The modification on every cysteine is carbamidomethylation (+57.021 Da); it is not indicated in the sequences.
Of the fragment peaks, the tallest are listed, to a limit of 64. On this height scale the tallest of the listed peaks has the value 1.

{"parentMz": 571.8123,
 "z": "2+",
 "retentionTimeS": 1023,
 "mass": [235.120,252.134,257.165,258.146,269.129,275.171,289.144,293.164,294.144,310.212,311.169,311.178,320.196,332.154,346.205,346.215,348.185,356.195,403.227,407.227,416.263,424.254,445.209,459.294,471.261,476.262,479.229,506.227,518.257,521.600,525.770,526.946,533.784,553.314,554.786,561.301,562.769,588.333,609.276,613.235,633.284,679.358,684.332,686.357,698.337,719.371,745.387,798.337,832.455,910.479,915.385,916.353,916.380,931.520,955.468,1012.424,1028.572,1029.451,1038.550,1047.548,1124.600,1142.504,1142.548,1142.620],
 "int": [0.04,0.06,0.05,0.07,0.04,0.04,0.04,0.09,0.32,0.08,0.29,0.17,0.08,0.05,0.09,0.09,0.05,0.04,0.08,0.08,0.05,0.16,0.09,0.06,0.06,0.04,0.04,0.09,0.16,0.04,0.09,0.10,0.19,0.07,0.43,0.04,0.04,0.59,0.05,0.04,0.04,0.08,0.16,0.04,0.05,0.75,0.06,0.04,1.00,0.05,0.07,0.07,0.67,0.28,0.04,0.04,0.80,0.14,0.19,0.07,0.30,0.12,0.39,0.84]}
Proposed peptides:
1. NPVLMEIAQK: 0.99
PTMs: none; Molecular formula: C50H87N13O15S; Calculated mass: 1141.6165 Da; Mass error: -5.7 ppm; Explained intensity: 55%; Taxon: Akkermansia muciniphila
Marked peaks: 258.146: y_2-NH3, 275.171: y_2, 293.164: b_3-H2O, 294.144: b_3-NH3, 310.212: PVL internal, 311.169: b_3, 346.205: y_3, 407.227: b_4-NH3, 424.254: b_4, 445.209: MEIA internal, 459.294: y_4, 588.333: y_5, 684.332: b_6, 719.371: y_6, 832.455: y_7, 931.520: y_8, 1028.572: y_9, 1142.620: prec

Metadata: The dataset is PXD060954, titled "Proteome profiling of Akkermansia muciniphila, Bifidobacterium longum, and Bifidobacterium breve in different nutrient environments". Taxonomy: Akkermansia muciniphila ATCC BAA-835. Proteins were subjected to digestion with trypsin. These spectra were measured on timsTOF Pro.